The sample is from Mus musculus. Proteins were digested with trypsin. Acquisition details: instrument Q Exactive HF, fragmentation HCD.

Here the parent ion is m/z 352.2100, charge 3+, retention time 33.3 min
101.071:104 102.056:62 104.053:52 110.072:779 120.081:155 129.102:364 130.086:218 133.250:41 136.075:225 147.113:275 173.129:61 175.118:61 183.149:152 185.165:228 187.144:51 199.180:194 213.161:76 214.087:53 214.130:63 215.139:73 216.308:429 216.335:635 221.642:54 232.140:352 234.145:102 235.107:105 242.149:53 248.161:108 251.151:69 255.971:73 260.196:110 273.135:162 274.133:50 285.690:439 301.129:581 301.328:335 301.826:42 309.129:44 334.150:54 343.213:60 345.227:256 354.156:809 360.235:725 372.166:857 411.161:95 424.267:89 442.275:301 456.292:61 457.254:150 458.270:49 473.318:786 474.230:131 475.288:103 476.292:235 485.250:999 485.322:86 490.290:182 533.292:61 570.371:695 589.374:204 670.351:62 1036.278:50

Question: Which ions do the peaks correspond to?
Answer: 110.072 immonium H; 129.102 y1-H2O; 130.086 y1-NH3; 136.075 immonium Y; 147.113 y1; 214.130 int(GR); 235.107 int(YA); 273.135 a2; 285.690 y5++; 301.129 b2; 354.156 b3-H2O; 360.235 y3; 372.166 b3; 424.267 int(PLGR); 456.292 y4-NH3; 457.254 a4; 473.318 y4; 485.250 b4; 570.371 y5

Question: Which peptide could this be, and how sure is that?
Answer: HYALPLGRK, near certain

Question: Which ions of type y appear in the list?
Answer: y1, y3, y4 and y5.

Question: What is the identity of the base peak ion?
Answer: Assignment for m/z 485.250: b4, i.e. the first 4 residues (HYAL), charge 1+.

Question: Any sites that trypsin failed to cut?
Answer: 1: after R8.

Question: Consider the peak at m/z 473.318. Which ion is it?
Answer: Peak at m/z 473.318, assigned y4: the last 4 residues (LGRK), charge 1+.